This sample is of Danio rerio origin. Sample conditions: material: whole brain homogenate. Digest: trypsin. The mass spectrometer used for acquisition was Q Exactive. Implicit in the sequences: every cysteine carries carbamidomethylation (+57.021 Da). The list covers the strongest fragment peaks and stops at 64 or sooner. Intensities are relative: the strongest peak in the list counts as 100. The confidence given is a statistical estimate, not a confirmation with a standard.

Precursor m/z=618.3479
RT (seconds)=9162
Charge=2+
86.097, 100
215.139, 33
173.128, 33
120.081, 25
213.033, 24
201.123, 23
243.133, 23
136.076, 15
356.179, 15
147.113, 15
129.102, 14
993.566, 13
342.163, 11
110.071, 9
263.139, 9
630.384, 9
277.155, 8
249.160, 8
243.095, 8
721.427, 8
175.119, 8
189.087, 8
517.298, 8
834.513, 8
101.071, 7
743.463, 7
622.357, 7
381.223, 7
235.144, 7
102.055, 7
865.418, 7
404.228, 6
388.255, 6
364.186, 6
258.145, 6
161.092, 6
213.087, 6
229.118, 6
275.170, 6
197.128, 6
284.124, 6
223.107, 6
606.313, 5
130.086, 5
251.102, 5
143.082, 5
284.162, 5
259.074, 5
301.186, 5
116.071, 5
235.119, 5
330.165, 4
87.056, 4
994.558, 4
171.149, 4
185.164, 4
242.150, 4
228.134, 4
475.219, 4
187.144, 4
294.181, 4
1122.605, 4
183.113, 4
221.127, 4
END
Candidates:
  IESYIIELQK	near certain, 99%
Theoretical neutral mass: 1234.6809 Da | Bonds covered: 9 of 9 | Source protein: Titin isoform X1 (ttn.1, A0AC58GHJ4) | Protein positions: 8289-8298 | Protein's organism: Danio rerio | Residues the ladder does not order: none
Identified fragments: 86.097: imm(L/I), 101.071: imm(Q), 102.055: imm(E), 129.102: y1-18, 130.086: y1-17, 136.076: imm(Y), 147.113: y1, 215.139: a2, 223.107: internal SY-28, 242.150: internal LQ, 243.133: b2, 249.160: internal YI-28, 251.102: internal SY, 258.145: y2-17, 275.170: y2, 277.155: internal YI, 330.165: b3, 364.186: internal SYI, 388.255: y3, 475.219: b4-18, 517.298: y4, 606.313: b5, 630.384: y5, 743.463: y6, 993.566: y8, 1122.605: y9